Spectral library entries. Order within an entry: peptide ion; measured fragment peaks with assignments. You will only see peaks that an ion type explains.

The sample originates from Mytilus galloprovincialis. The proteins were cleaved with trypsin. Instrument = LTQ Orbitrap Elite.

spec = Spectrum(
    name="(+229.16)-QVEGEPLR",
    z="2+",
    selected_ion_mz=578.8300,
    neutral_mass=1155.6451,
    mass_to_charge=[102.055, 158.092, 175.119, 230.170, 271.176, 288.203, 330.234, 358.228, 368.230, 385.255, 571.317, 586.339, 643.357, 772.404, 799.428],
    relInt=[130, 220, 718, 1000, 167, 138, 145, 221, 509, 445, 246, 176, 222, 714, 250],
    assignment=["imm(E)", "y1-NH3", "y1", "cleaved tag", "y2-NH3", "y2", "a1", "b1", "y3-NH3", "y3", "y5", "b3", "b4", "b5", "y7"]
)
Match probability: 0.98

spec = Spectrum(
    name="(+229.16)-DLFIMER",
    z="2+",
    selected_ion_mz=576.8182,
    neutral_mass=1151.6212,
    mass_to_charge=[102.055, 104.053, 112.087, 120.081, 158.093, 175.119, 230.170, 287.135, 345.198, 374.244, 418.175, 430.287, 435.203, 458.281, 548.286, 605.350, 690.441, 695.354, 718.434, 808.438, 849.474],
    relInt=[40, 86, 53, 200, 60, 537, 146, 65, 304, 36, 138, 91, 55, 411, 46, 1000, 76, 126, 469, 486, 122],
    assignment=["imm(E)", "imm(M)", "imm(R-NH3)", "imm(F)", "y1-NH3", "y1", "cleaved tag", "y2-NH3", "b1", "int(LFI)", "y3-NH3", "a2", "y3", "b2", "y4", "b3", "a4", "y5", "b4", "y6", "b5"]
)
Match probability: 0.99

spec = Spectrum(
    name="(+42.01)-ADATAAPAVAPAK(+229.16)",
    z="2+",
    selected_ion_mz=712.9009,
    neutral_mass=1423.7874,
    mass_to_charge=[300.119, 376.275, 383.155, 447.313, 544.364, 615.403, 882.558],
    relInt=[321, 505, 721, 280, 1000, 729, 616],
    assignment=["b3", "y1", "b4-H2O", "y2", "y3", "y4", "y7"]
)
Match probability: 0.99

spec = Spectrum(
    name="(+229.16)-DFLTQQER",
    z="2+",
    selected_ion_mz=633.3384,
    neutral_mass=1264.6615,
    mass_to_charge=[101.070, 102.055, 112.087, 158.093, 175.119, 230.170, 287.134, 345.197, 415.189, 464.270, 492.265, 605.350, 661.324, 706.396, 774.409],
    relInt=[85, 139, 79, 151, 670, 1000, 71, 352, 57, 141, 423, 487, 191, 299, 136],
    assignment=["imm(Q)", "imm(E)", "imm(R-NH3)", "y1-NH3", "y1", "cleaved tag", "y2-NH3", "b1", "y3-NH3", "a2", "b2", "b3", "y5", "b4", "y6"]
)
Match probability: 0.98